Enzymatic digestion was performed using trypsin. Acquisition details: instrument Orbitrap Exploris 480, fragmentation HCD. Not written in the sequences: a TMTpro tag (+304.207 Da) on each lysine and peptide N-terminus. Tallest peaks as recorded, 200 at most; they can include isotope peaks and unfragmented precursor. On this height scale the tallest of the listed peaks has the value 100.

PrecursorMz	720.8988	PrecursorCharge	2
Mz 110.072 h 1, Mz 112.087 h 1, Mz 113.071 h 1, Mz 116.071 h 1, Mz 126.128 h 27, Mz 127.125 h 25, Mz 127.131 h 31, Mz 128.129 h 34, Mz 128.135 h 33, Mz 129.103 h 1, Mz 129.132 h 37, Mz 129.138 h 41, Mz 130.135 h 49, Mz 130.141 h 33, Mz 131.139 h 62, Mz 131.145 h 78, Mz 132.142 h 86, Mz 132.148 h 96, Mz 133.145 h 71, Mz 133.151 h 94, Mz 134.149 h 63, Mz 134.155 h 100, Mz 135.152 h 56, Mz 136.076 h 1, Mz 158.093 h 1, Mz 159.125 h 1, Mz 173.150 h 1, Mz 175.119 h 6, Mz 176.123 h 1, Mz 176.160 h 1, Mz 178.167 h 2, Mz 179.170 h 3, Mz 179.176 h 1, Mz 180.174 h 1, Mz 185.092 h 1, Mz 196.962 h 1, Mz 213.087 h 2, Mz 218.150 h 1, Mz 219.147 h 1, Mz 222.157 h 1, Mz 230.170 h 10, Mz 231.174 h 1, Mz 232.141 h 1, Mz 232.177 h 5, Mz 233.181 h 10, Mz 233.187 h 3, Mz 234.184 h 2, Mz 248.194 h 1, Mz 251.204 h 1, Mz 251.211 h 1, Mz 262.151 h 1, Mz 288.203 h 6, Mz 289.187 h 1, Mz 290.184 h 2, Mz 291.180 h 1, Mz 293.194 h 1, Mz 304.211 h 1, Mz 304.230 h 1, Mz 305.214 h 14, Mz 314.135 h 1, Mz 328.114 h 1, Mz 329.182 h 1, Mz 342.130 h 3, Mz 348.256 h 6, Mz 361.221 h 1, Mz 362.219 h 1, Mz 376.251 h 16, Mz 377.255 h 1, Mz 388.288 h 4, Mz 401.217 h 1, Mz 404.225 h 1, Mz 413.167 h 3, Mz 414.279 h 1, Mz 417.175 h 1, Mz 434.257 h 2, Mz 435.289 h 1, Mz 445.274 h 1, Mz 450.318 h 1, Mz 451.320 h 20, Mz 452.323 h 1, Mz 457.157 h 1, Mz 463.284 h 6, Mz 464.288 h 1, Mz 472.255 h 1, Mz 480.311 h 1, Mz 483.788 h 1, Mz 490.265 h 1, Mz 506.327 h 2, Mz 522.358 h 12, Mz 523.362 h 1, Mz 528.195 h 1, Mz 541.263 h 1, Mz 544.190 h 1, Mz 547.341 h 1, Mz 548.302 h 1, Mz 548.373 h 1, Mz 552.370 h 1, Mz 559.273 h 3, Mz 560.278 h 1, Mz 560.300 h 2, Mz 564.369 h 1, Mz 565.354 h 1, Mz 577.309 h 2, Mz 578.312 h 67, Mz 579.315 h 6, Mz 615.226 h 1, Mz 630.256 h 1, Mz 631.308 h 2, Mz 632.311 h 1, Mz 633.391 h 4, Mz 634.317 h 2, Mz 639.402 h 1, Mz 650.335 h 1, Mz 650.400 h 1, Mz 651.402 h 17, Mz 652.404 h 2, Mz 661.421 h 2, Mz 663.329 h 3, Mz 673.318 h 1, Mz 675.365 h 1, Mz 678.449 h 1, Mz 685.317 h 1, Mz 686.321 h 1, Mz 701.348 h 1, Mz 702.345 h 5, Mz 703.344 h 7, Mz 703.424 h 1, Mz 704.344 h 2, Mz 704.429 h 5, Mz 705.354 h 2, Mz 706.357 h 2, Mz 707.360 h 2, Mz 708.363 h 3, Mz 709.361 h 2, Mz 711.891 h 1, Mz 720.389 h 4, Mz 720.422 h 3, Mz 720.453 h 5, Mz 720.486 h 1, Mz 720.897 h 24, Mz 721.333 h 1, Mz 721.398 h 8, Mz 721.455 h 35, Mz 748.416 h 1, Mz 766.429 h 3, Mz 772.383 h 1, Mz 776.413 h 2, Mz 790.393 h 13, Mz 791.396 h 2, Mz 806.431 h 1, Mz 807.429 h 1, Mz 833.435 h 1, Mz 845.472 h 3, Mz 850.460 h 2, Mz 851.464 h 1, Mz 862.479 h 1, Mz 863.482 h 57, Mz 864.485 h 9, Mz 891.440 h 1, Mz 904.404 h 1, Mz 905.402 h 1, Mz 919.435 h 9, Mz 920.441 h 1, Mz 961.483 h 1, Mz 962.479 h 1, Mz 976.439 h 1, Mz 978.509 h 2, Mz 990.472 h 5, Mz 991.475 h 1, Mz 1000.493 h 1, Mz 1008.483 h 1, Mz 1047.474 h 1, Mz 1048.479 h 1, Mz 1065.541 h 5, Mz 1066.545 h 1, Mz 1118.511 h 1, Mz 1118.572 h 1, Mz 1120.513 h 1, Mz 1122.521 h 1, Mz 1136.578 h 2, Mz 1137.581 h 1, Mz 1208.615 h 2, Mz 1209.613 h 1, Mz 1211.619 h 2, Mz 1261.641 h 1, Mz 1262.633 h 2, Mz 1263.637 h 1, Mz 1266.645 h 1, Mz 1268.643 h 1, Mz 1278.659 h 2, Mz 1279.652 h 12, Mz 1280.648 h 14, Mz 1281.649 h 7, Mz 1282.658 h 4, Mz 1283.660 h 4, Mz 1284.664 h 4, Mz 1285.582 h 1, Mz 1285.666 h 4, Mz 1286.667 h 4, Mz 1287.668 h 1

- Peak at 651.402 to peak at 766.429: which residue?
  Subtraction gives 115.027, which matches the residue mass of aspartate (D) (115.027).

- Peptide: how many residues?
  The peptide has 8 residues.

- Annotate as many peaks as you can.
  reporter 134.155, reporter 132.148, reporter 133.151, reporter 132.142, reporter 131.145, reporter 133.145, b3 578.312, reporter 134.149, reporter 131.139, y5 863.482, reporter 135.152, reporter 130.135, reporter 129.138, reporter 129.132, reporter 128.129, reporter 130.141, reporter 128.135, reporter 127.131, reporter 126.128, reporter 127.125, parent++ 720.897, y1 451.320, y3 651.402, b1 376.251, tag ion 305.214, b5 790.393, y2 522.358, y5 13C 864.485, b6 919.435, parent++ 13C 721.398, a1 348.256, b2 463.284, b3 13C 579.315, b7 990.472, y7 1065.541, y3-H2O 633.391, y4 766.429, y5-H2O 845.472, int PDEA 413.167, int PDE 342.130, y6 978.509, int DP 213.087, b3-H2O 560.300, b5 13C 791.396, y3 13C 652.404, a2 435.289, a6 891.440, a7 962.479, y2 13C 523.362, y1 13C 452.323, b6 13C 920.441, parent-H2O++ 711.891, b4 675.365, b1 13C 377.255, int DP-CO 185.092, y7 13C 1066.545, b7 13C 991.475, int DPD 328.114, b5-H2O 772.383, b2-H2O 445.274, int DPDE 457.157, y4-H2O 748.416, y6-NH3 961.483, b2 13C 464.288

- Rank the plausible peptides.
  ASDPDEAK
Conf.: 99%
Alternatives: none close

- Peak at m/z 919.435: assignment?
  Identity of m/z 919.435: b6 - the first 6 residues (ASDPDE), charge 1+.